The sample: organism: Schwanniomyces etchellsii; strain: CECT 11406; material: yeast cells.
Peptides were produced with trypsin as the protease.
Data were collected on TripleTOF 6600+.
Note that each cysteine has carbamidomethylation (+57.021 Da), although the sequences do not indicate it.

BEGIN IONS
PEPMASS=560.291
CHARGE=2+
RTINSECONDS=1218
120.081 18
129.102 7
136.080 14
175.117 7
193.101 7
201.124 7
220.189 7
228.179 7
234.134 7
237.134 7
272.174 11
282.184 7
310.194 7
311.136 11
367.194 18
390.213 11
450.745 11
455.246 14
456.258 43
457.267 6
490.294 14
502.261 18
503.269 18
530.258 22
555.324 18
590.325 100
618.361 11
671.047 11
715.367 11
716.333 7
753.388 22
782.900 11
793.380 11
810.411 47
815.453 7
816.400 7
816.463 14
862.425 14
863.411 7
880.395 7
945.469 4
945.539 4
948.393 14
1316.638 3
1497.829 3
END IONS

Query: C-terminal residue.
Arginine [R].

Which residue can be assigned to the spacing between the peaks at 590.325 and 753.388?
Subtraction gives 163.063, which matches the residue mass of tyrosine (Y) (163.063).

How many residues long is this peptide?
10 residues long.

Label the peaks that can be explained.
y1 (175.12), y3 (390.21), y5 (590.33), y6 (753.39), y7 (810.41), y8(2+) (455.25), b4 (367.19), b5 (530.26), b9 (945.47), y7-NH3 (793.38), b2-H2O (193.10), a3 (282.18), internal SI (201.12)

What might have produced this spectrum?
(pyro)-QVVGYSINTR (0.95)

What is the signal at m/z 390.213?
You are looking at y3 at m/z 390.213, which corresponds to the last 3 residues (NTR), charge 1+.

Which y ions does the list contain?
y1, y3, y5, y6, y7 and y8.

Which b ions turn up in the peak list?
b4, b5 and b9.